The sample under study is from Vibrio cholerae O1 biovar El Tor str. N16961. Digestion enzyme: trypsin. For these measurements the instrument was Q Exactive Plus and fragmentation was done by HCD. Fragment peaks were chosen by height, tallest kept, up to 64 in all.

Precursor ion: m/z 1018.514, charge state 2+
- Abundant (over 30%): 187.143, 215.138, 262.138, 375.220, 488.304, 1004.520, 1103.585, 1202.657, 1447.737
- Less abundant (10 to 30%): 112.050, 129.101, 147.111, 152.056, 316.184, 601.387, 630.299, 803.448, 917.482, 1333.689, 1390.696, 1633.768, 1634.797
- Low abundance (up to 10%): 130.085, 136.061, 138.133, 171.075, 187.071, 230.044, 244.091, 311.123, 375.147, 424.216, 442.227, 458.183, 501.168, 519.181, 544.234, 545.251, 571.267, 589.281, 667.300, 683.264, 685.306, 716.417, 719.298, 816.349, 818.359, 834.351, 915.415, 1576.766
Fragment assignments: y1 +K (147.111) | y2 +D (262.138) | y3 +I (375.220) | y4 +I (488.304) | y5 +I (601.387) | y6 +D (716.417) | y7 +S (803.448) | y8 +N (917.482) | y9 +S (1004.520) | y10 +V (1103.585) | y11 +V (1202.657) | y12 +M (1333.689) | y13 +G (1390.696) | y14 +G (1447.737) | y15 +E (1576.766) | b2 +TI (215.138) | b3 +T (316.184) | b6 +SGE (589.281) | b9 +GGM (834.351) | y1-H2O (129.101) | y1-NH3 (130.085) | b5-H2O (442.227) | b6-H2O (571.267) | b8-H2O (685.306) | b9-H2O (816.349) | b10-H2O (915.415) | a2 (187.143) | int GE (187.071) | int GEG (244.091) | int TSGE (375.147)
Candidates:
  TITSGEGGMVVSNSDIIIDK (0.99)
Modified residues: none; Molecular formula: C85H146N22O33S; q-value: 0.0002; Source protein: GDP-perosamine synthase (rfbE, Q06953); Taxon: Vibrio cholerae; Neutral mass: 2035.013 Da